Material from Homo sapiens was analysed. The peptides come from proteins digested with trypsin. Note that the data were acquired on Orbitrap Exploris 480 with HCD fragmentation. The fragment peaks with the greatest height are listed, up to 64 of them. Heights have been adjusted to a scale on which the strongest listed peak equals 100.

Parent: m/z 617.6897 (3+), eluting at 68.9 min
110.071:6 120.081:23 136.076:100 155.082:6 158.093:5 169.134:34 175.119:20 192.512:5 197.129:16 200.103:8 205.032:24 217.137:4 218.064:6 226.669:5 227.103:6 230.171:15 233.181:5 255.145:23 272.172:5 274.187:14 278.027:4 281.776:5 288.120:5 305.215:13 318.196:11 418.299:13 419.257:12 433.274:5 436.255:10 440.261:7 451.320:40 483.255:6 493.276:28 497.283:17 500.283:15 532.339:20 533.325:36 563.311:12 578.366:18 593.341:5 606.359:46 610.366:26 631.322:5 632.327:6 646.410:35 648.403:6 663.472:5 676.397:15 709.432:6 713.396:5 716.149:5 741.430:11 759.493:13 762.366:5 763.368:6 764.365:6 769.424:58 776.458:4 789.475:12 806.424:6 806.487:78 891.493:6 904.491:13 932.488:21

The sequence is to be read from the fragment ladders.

Neutral precursor mass: 1850.047 Da, from m/z 617.6897 at charge 3+.

y ladder, read from the C-terminal end, beginning with water plus a proton (19.018):
y1 175.119: +156.101 = R
y2 272.172: +97.053 = P
y4 440.261: +168.089 = possibly A + P (order not shown)
y5 497.283: +57.022 = G
y6 610.366: +113.083 = L/I
y7 709.432: +99.066 = V
y8 806.487: +97.055 = P
What is left from the last y ion to MH+: 1044.57 = residues left unassigned

b series, reading in from the N-terminus, initial value a proton (1.007):
b1 436.255: +435.248 = M with the terminal +304.21
b2 493.276: +57.021 = G
b3 606.359: +113.083 = L/I
b4 769.424: +163.065 = Y
b5 932.488: +163.064 = Y

Between the cleavages of b 932.488 and y 806.487, by the precursor mass: 113.09 = L/I

Reading, N- to C-terminus: [TMTpro]-MGLYYLPVLG[168.089]PR (unresolved stretches are given as masses). I and L are not distinguished.

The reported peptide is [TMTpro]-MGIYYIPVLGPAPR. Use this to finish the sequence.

PA weighs 168.090, for the gap of 168.089.
The peptide's calculated mass is 1850.045 Da.

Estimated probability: 0.99
Peak annotations:
- 136.076: Y immonium
- 155.082: int(GP)
- 158.093: y1-NH3+
- 169.134: int(PV-CO)
- 175.119: y1+
- 197.129: int(PV)
- 255.145: y2-NH3+
- 272.172: y2+
- 305.215: tag ion
- 436.255: b1+
- 440.261: y4+
- 493.276: b2+
- 497.283: y5+
- 578.366: a3+
- 593.341: y6-NH3+
- 606.359: b3+
- 610.366: y6+
- 709.432: y7+
- 741.430: a4+
- 769.424: b4+
- 806.487: y8+
- 904.491: a5+
- 932.488: b5+